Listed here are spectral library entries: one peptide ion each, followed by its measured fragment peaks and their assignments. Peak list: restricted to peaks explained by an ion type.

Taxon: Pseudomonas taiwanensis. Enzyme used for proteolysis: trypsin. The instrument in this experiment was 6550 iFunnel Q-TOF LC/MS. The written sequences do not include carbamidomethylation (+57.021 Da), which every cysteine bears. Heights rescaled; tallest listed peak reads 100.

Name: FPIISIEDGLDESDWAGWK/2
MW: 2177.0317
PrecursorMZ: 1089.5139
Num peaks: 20
86.0960 92 imm L/I
120.0800 18 imm F
147.1117 23 y1+
159.0915 22 imm W
217.1341 36 a2+
245.1277 34 b2+
358.2135 100 b3+
390.2153 30 y3+
443.3001 25 a4+
461.2530 34 y4+
471.2993 55 b4+
540.3162 23 b5-H2O+
558.3296 19 b5+
647.3278 37 y5+
653.4019 22 b6-H2O+
800.4551 27 b7+
915.4805 27 b8+
1093.4800 28 y9+
1263.5591 29 y11+
1378.5931 18 y12+
Reliability: 99%

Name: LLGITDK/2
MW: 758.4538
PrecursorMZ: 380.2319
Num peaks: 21
74.0599 4 imm T
84.0810 1 imm K-NH3
86.0970 100 imm L/I
129.1010 3 y1-H2O+
130.0854 7 y1-NH3+
143.1172 2 internal LG-CO
147.1137 6 y1+
171.1127 5 internal LG
199.1810 64 a2+
227.1742 16 b2+
245.1123 1 y2-NH3+
258.1448 17 y5-H2O++
262.1398 7 y2+
284.1975 6 b3+
323.6867 3 y6++
345.1749 1 y3-H2O+
363.1897 15 y3+
371.7190 1 prec-NH3++
476.2660 5 y4+
533.2930 59 y5+
646.3757 15 y6+
Reliability: 99%

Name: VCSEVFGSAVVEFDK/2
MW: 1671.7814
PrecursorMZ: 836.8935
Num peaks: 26
72.0805 25 imm V
120.0807 10 imm F
133.0414 13 imm C(cam)
232.1110 30 a2+
248.0698 14 internal CS
260.1059 100 b2+
262.1377 14 y2+
316.1489 11 internal SEV
347.1353 25 b3+
409.2053 20 y3+
458.1659 22 b4-H2O+
476.1808 48 b4+
538.2521 29 y4+
575.2469 29 b5+
637.3195 14 y5+
722.3164 9 b6+
807.4250 22 y7+
827.8951 11 prec-H2O++
848.3640 8 b8-H2O+
894.4510 16 y8+
951.4760 53 y9+
1098.5459 81 y10+
1197.6044 23 y11+
1326.6565 12 y12+
1413.6962 18 y13+
1414.6934 28 y13+ isotope
Reliability: 99%